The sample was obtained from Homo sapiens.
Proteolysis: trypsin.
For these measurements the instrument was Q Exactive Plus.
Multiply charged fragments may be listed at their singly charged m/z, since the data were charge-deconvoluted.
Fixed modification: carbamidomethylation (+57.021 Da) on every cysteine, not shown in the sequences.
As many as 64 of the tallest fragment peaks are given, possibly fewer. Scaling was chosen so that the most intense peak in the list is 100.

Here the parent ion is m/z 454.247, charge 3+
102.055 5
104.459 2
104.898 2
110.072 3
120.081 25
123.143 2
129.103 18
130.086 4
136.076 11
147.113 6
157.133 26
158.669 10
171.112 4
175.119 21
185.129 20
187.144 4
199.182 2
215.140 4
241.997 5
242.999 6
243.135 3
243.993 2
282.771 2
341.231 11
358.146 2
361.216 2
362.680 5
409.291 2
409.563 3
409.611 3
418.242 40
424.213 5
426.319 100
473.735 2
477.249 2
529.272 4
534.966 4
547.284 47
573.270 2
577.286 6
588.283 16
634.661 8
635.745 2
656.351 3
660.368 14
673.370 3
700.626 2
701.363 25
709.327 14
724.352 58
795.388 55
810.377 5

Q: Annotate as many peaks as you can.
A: y1 +R 175.12, y3 +SV 361.22, y4 +G 418.24, y5 +E 547.28, y6 +L 660.37, b5 588.28, b6 +I 701.36, y5-H2O 529.27, a6 673.37, imm(E) 102.06

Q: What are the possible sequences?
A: KCLEGILEGSVR (confidence 0.99)

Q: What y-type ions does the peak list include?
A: y1, y3, y4, y5 and y6.